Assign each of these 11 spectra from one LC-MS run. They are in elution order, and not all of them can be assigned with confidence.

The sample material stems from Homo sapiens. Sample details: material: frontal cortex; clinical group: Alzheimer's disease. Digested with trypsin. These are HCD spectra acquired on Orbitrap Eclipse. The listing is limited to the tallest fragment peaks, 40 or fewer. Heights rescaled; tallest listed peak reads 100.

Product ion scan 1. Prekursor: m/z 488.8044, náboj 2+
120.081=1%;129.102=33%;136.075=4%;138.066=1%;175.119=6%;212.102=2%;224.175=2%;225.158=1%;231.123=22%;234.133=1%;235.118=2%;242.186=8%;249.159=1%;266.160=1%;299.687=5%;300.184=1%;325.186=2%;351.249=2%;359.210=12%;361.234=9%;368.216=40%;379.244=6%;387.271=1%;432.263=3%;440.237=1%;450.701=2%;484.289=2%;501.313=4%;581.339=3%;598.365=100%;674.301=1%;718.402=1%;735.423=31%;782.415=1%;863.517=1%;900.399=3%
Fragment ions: {"175.119": "y1 +R", "387.271": "y3 +IV", "501.313": "y4 +N", "598.365": "y5 +P", "299.687": "y5^2", "735.423": "y6 +H", "368.216": "y6^2", "863.517": "y7 +K", "432.263": "y7^2", "242.186": "b2 +LK", "379.244": "b3 +H", "484.289": "y4-NH3", "581.339": "y5-NH3", "718.402": "y6-NH3", "224.175": "b2-H2O", "225.158": "b2-NH3", "361.234": "b3-H2O", "351.249": "a3", "212.102": "int PN", "235.118": "int HP", "266.160": "int KH", "325.186": "int PNI"}
Plausible peptides:
- LKHPNIVR 99%
Precursor error: -3.6 ppm; Explained intensity: 73%; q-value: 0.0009; Neutral mass: 975.594 Da; Residues whose order the peaks leave open: I6-V7

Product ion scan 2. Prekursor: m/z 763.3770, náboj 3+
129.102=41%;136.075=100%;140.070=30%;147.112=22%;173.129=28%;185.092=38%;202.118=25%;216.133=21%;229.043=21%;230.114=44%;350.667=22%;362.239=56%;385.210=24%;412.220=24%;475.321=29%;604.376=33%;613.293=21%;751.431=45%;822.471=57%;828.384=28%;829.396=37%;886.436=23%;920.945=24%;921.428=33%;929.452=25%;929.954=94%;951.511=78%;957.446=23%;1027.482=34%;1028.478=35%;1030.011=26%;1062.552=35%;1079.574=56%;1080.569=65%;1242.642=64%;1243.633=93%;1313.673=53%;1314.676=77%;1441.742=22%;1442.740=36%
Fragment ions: {"147.112": "y1 +K", "362.239": "y3 +SK", "475.321": "y4 +I", "604.376": "y5 +E", "751.431": "y6 +F", "822.471": "y7 +A", "951.511": "y8 +E", "1079.574": "y9 +Q", "1242.642": "y10 +Y", "1313.673": "y11 +A", "1441.742": "y12 +Q", "929.452": "y16^2", "230.114": "b2 +QT", "129.102": "y1-H2O", "1062.552": "y9-NH3", "920.945": "y16-NH3^2", "412.220": "b4-H2O", "613.293": "b6-H2O", "828.384": "b8-H2O", "1027.482": "b10-H2O", "1028.478": "b10-NH3", "202.118": "a2", "216.133": "int SK", "136.075": "imm(Y)", "929.954": "y16^2+i", "1080.569": "y9+i", "1314.676": "y11+i", "1442.740": "y12+i"}
Plausible peptides:
- QTTVSNSQQAYQEAFEISKK isolated at M+1 85%
Explained intensity: 76%; Protein's organism: Homo sapiens; Neutral mass: 2287.109 Da (M+1 peak); Residues whose order the peaks leave open: Q1-T2, T3-V4, S5-Q8, S18-K19

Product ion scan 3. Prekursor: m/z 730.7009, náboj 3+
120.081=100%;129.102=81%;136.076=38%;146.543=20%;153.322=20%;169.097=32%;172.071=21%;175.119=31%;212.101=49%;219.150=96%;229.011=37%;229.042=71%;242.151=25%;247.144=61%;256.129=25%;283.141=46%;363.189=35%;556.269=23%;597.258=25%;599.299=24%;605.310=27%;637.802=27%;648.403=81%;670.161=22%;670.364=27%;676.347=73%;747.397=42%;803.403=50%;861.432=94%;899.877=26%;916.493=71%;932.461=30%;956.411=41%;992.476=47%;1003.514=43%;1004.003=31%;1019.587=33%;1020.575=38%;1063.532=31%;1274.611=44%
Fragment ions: {"363.189": "y3 +TDK", "605.310": "y5 +EI", "676.347": "y6 +A", "747.397": "y7 +A", "861.432": "y8 +N", "992.476": "y9 +M", "1274.611": "y12 +PNA", "637.802": "y12^2", "247.144": "b2 +VF", "803.403": "b7", "916.493": "b8 +L", "129.102": "y1-H2O", "670.364": "b6-H2O", "219.150": "a2", "212.101": "int PN", "283.141": "int PNA", "120.081": "imm(F)"}
Plausible peptides:
- VFANKQDLPNAMNAAEITDK 90%
Precursor error: +1.0 ppm; Explained intensity: 56%; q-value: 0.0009; Neutral mass: 2189.081 Da; Residues whose order the peaks leave open: V1-F2, A3-D7, P9-A11, E16-I17, T18-K20

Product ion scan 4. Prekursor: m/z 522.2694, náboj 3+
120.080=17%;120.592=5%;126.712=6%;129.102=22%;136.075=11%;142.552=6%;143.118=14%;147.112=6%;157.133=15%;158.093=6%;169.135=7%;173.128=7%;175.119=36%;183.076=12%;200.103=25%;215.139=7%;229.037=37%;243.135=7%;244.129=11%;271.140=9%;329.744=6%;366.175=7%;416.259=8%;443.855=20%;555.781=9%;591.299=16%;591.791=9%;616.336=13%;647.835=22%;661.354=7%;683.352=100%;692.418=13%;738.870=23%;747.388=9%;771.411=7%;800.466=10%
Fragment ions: {"175.119": "y1 +R", "416.259": "y3 +LQ", "616.336": "y5 +AE", "555.781": "y9^2", "591.299": "y10^2 +A", "647.835": "y11^2 +L", "683.352": "y12^2 +A", "747.388": "y13^2 +Q", "200.103": "b2 +AQ", "271.140": "b3 +A", "158.093": "y1-NH3", "738.870": "y13-NH3^2", "183.076": "b2-NH3", "215.139": "int EL-CO", "243.135": "int EL"}
Plausible peptides:
- AQALAIETEAELQR, carrying a sodium ion in place of a proton (+21.982 Da) at an undetermined site 90%
Protein's organism: Homo sapiens; Neutral mass: 1563.786 Da

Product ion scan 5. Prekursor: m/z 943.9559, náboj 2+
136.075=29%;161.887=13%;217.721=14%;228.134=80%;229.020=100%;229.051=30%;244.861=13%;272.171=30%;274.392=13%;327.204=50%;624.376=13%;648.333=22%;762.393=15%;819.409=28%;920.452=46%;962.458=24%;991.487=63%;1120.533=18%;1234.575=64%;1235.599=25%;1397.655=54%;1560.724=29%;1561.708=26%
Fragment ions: -
Plausible peptides: no reliable match
Neutral mass: 1885.897 Da

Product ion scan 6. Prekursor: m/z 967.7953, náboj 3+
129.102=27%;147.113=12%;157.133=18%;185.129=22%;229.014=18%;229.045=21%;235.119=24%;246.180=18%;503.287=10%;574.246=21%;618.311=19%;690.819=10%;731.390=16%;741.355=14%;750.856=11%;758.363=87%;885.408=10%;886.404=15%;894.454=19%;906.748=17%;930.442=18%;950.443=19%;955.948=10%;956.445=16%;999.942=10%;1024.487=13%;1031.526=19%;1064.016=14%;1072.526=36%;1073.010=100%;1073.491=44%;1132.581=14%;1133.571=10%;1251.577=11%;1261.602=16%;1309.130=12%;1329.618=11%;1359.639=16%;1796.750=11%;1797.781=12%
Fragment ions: {"147.113": "y1 +K", "246.180": "y2 +V", "503.287": "y4 +EQ", "618.311": "y5 +N[Deamidated]", "731.390": "y6 +L", "894.454": "y7 +Y", "1031.526": "y8 +H", "1132.581": "y9 +T", "1261.602": "y10 +E", "1072.526": "y17^2", "185.129": "b2 +LA", "758.363": "b7", "690.819": "b12^2", "885.408": "b15^2 +FIE", "129.102": "y1-H2O", "1064.016": "y17-NH3^2", "741.355": "b7-NH3", "157.133": "a2", "235.119": "int PH"}
Plausible peptides:
- LATDKNDPHLC[Carbamidomethyl]DFIETHYLN[Deamidated]EQVK 95%
Precursor error: -0.3 ppm; Explained intensity: 49%; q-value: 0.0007; Protein's organism: Homo sapiens; Neutral mass: 2900.364 Da; Residues whose order the peaks leave open: L1-A2, T3-D7, P8-D12, F13-I14, E21-Q22

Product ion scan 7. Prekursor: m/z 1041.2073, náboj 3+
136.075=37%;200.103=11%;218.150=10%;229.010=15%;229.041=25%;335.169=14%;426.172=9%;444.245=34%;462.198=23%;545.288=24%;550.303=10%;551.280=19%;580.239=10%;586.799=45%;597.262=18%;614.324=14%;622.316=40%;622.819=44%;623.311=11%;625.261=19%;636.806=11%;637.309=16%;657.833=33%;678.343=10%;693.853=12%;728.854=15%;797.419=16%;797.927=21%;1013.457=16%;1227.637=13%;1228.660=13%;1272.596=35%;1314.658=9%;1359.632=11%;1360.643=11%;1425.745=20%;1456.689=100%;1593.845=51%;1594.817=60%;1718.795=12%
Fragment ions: {"1227.637": "y15", "614.324": "y15^2", "1425.745": "y17 +PT", "1593.845": "y19 +PA", "797.419": "y19^2", "678.343": "b7", "1314.658": "b15", "797.927": "y19^2+i"}
Plausible peptides:
- SPPGPLEPSPAAAAAAAAPAPTPAASAAAAAATAGAR isolated at M+1 60%
Neutral mass: 3120.600 Da (M+1 peak)

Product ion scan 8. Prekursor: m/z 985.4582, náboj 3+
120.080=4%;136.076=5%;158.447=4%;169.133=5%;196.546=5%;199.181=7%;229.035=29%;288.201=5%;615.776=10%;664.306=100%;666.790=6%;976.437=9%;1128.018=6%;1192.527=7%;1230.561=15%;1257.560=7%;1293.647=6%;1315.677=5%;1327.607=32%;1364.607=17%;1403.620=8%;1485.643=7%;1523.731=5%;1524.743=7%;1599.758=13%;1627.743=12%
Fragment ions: {"288.201": "y2 +LR", "1230.561": "y11", "615.776": "y11^2", "1327.607": "y12 +P", "664.306": "y12^2", "1523.731": "y14 +PV", "1128.018": "y20^2", "1192.527": "y21^2 +E", "1364.607": "y24^2 +SQE", "1627.743": "b14", "199.181": "a2", "1599.758": "a14", "120.080": "imm(F)", "136.076": "imm(Y)", "1524.743": "y14+i"}
Plausible peptides:
- LLSQEEGEYFNVPVPPEGSEANEELR + a sodium ion in place of a proton (+21.982 Da) (site open) 40%
Neutral mass: 2953.353 Da

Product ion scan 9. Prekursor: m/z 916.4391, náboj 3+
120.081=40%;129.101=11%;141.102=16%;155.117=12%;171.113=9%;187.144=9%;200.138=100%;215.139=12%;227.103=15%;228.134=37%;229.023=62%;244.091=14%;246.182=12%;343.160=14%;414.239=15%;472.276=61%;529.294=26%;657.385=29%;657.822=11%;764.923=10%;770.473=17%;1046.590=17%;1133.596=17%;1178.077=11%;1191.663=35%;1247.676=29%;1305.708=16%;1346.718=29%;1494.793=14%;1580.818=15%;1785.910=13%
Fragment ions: {"246.182": "y2 +VK", "472.276": "y4 +PE", "657.385": "y5 +K[Carbamidomethyl]", "770.473": "y6 +L", "1046.590": "y8 +EF", "1247.676": "y10 +NS", "1346.718": "y11 +V", "1580.818": "y13 +SF", "228.134": "b2 +NI", "343.160": "b3 +D", "129.101": "y1-H2O", "200.138": "a2", "227.103": "int PE", "244.091": "int DQ", "120.081": "imm(F)"}
Plausible peptides:
- NIDQSEFEGFSFVNSEFLK[Carbamidomethyl]PEVK 35%
- NIDQSEFEGFSFVNSEFLKPE[Carbamidomethyl]VK 5%
Same sequence; the site is what is uncertain.
Neutral mass: 2746.295 Da

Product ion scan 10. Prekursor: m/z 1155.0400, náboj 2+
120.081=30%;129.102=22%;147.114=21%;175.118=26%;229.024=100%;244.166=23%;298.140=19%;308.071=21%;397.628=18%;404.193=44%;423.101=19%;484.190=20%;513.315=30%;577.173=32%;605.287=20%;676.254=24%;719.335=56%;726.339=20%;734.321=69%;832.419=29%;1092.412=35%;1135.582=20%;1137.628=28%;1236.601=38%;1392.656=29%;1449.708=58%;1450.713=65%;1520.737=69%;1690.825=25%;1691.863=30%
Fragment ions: {"147.114": "y1 +K", "244.166": "y2 +P", "404.193": "y3 +C[Carbamidomethyl]", "719.335": "y6 +SDI", "832.419": "y7 +I", "1236.601": "y10 +EQF", "1392.656": "y12 +GV", "1449.708": "y13 +G", "1520.737": "y14 +A", "1690.825": "y16 +GL", "676.254": "b6", "129.102": "y1-H2O", "120.081": "imm(F)", "1450.713": "y13+i"}
Plausible peptides:
- ALNC[Carbamidomethyl]C[Carbamidomethyl]GLAGGVEQFISDIC[Carbamidomethyl]PK 99%
Precursor error: +0.2 ppm; Explained intensity: 51%; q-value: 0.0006; Protein's organism: Homo sapiens; Neutral mass: 2308.065 Da; Residues whose order the peaks leave open: A1-C5, G10-V11, E12-F14, S16-I18

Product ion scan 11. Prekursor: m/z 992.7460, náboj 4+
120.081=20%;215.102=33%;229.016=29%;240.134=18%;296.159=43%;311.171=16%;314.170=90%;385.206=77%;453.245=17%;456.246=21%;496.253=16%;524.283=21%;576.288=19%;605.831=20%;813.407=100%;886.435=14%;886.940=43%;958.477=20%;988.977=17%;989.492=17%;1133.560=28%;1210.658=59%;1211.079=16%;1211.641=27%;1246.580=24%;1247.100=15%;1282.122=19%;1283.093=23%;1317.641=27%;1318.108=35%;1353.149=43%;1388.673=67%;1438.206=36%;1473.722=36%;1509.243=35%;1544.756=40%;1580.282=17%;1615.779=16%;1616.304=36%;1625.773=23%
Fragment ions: -
Plausible peptides: no reliable match
Neutral mass: 3966.955 Da